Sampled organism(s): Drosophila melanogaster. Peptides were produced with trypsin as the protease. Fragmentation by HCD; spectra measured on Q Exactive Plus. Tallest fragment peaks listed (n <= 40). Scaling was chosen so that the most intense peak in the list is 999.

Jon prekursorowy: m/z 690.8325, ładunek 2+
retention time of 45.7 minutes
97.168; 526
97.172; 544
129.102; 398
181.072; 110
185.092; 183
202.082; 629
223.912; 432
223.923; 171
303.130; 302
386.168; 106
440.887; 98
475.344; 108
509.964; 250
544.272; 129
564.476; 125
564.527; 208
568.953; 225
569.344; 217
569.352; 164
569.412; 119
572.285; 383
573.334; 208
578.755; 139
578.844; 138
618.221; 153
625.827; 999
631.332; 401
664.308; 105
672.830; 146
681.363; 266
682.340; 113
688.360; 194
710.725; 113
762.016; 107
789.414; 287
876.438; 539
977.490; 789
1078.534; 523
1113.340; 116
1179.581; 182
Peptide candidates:
  SNTTTSTDEVVAR [confident, 99%]
Mods: none; Elemental formula: C54H93N17O25; Theoretical neutral mass: 1379.6529 Da; Intensity explained: 34%; Cleavages seen: 7 of 12; Taxon: Drosophila melanogaster; Order taken from the database: S1-N2, E9-R13
Peak assignments:
202.082,b2
303.130,b3
386.168,b4-H2O
573.334,y5
688.360,y6
789.414,y7
876.438,y8
977.490,y9
1078.534,y10
1179.581,y11